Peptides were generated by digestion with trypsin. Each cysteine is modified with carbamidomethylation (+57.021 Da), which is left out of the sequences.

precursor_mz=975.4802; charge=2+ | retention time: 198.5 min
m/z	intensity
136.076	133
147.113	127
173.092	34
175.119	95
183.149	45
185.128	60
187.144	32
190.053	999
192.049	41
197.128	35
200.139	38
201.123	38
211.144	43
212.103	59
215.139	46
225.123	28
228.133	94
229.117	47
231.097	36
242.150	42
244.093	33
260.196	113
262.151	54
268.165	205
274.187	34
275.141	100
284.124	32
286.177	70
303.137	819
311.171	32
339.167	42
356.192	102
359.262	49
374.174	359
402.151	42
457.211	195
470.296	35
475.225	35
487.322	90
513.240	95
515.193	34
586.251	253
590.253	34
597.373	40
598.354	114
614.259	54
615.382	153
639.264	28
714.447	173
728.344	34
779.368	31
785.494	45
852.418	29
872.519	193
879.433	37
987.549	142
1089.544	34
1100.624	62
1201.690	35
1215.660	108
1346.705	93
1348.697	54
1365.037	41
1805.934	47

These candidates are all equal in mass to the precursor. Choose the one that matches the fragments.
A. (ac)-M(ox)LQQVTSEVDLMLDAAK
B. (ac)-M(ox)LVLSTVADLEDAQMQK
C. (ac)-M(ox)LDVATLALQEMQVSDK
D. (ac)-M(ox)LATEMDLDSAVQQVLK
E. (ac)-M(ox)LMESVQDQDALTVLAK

Best fit: D
b and y ion matches: 3 for A, 3 for B, 3 for C, 16 for D and 3 for E.

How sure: near certain, 99%
Peak assignments:
y1: 147.11
internal-AT: 173.09
internal-LA: 185.13
b1: 190.05
internal-VQ-CO: 200.14
internal-DL-CO: 201.12
internal-VQ: 228.13
internal-DL: 229.12
internal-TE: 231.10
y2: 260.20
internal-LAT-H2O: 268.17
a2: 275.14
internal-LAT: 286.18
b2: 303.14
internal-VQQ: 356.19
y3: 359.26
b3: 374.17
b4-H2O: 457.21
y4-NH3: 470.30
b4: 475.23
y4: 487.32
b5-H2O: 586.25
y5-NH3: 598.35
y5: 615.38
y6: 714.45
y7: 785.49
y8: 872.52
y9: 987.55
y10: 1100.62
y11: 1215.66
y12: 1346.71